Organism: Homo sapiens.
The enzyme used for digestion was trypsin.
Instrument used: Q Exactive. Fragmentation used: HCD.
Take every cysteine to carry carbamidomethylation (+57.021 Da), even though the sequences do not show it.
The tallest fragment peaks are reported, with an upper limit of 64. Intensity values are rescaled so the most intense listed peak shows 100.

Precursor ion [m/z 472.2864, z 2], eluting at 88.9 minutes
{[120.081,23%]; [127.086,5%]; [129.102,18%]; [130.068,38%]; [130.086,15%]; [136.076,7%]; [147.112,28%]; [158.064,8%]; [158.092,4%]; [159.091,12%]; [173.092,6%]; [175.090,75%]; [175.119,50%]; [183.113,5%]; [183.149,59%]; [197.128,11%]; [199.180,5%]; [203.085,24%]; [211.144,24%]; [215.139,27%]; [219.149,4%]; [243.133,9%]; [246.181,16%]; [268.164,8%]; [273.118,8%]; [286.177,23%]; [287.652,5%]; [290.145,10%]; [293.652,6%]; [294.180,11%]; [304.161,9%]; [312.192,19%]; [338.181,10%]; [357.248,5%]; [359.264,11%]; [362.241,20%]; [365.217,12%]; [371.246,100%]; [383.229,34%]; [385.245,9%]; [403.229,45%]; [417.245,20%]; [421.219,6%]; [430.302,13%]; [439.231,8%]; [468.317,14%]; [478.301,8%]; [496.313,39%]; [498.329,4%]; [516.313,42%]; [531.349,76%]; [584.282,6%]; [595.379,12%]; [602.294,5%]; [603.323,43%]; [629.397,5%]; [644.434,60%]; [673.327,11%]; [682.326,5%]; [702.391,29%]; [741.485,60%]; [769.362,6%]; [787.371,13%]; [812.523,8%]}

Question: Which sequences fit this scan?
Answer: MAPLTALVK
Certainty: 99%

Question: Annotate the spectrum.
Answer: y1 (147.112), y2 (246.181), y3 (359.264), y4 (430.302), y5 (531.349), y6 (644.434), y7 (741.485), y7^2 (371.246), y8 (812.523), b2 (203.085), y1-18 (129.102), y1-17 (130.086), y7-18^2 (362.241), a2 (175.090), int. LTA-18 (268.164), int. LTA (286.177), int. PLT-18 (294.180), int. PLT (312.192), int. APLT (383.229), int. TALV (385.245), int. PLTAL (496.313), int. PLTALV (595.379)

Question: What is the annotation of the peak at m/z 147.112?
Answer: Peak m/z 147.112 -> y1: the last residue (K), charge 1+.

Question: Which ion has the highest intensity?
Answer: For m/z 371.246, the assignment is y7^2: the last 7 residues (PLTALVK), charge 2+.